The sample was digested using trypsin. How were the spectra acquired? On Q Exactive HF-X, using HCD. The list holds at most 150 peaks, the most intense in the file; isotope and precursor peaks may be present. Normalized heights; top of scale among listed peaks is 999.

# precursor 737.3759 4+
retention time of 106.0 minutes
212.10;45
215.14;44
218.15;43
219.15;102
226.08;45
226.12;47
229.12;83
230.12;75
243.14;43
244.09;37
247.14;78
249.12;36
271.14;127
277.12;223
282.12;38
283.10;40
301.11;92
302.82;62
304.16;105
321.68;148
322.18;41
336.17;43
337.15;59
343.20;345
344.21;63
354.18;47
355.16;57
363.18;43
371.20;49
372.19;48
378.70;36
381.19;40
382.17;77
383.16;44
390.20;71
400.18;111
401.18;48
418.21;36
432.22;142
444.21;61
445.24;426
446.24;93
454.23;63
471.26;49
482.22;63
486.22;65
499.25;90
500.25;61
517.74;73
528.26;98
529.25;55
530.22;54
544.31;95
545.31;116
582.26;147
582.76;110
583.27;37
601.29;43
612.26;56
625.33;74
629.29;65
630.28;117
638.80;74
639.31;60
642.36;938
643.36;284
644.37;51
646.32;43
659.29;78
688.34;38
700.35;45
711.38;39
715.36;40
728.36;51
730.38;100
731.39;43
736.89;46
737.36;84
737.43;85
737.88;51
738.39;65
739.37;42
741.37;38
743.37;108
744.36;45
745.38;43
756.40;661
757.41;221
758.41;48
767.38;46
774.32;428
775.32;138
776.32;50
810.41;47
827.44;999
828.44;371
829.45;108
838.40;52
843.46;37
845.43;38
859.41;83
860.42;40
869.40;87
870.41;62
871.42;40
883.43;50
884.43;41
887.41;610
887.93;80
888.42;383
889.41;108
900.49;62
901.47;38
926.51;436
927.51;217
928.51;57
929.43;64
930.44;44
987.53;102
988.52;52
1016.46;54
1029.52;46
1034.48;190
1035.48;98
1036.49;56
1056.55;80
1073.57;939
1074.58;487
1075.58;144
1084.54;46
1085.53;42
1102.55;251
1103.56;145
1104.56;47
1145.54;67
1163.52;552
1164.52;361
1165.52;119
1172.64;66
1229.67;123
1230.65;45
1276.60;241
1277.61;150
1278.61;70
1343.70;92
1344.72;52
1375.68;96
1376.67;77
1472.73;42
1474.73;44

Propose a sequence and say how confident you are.
* GHSVFMDIFELVVENGVFVANPLQER [99%]

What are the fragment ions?
212.10,int(NP)
219.15,int(VF-CO)
226.08,int(EN-H2O)
229.12,int(DI)
244.09,int(EN)
247.14,int(VF)
249.12,int(FE-CO)
271.14,int(NGV)
277.12,int(FE)
282.12,b(3)
283.10,int(ENG-H2O)
301.11,int(ENG)
304.16,y(2)
321.68,y(5)++
322.18,y(5)++ isotope
363.18,b(4)-H2O
378.70,y(6)++
381.19,b(4)
390.20,int(IFE)
400.18,int(VENG)
401.18,int(VENG) isotope
418.21,int(NGVF)
432.22,y(3)
444.21,b(8)++
517.74,b(9)++
528.26,b(5)
545.31,y(4)
582.26,b(10)++
582.76,b(10)++ isotope
583.27,b(10)++ 2nd isotope
625.33,y(5)-NH3
638.80,b(11)++
639.31,b(11)++ isotope
642.36,y(5)
643.36,y(5) isotope
644.37,y(5) 2nd isotope
688.34,b(12)++
728.36,y(13)-NH3++
739.37,y(6)-NH3
756.40,y(6)
757.41,y(6) isotope
758.41,y(6) 2nd isotope
774.32,b(7)
775.32,b(7) isotope
776.32,b(7) 2nd isotope
810.41,y(7)-NH3
827.44,y(7)
828.44,y(7) isotope
829.45,y(7) 2nd isotope
859.41,b(15)++
869.40,b(8)-H2O
887.41,b(8)
887.93,b(16)++
888.42,b(8) isotope
889.41,b(8) 2nd isotope
926.51,y(8)
927.51,y(8) isotope
928.51,y(8) 2nd isotope
1016.46,b(9)-H2O
1034.48,b(9)
1035.48,b(9) isotope
1036.49,b(9) 2nd isotope
1056.55,y(9)-NH3
1073.57,y(9)
1074.58,y(9) isotope
1075.58,y(9) 2nd isotope
1163.52,b(10)
1164.52,b(10) isotope
1165.52,b(10) 2nd isotope
1172.64,y(10)
1229.67,y(11)
1276.60,b(11)
1277.61,b(11) isotope
1278.61,b(11) 2nd isotope
1343.70,y(12)
1375.68,b(12)
1376.67,b(12) isotope
1472.73,y(13)
1474.73,b(13)

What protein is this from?
HECT domain E3 ubiquitin protein ligase 4 (Hectd4, E9Q2E4), residues 437 to 462.

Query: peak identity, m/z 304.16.
m/z 304.16 is assigned as y(2), that is, the last 2 residues (ER), charge 1+.

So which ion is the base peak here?
At m/z 827.44 the ion is y(7), which denotes the last 7 residues (ANPLQER), charge 1+.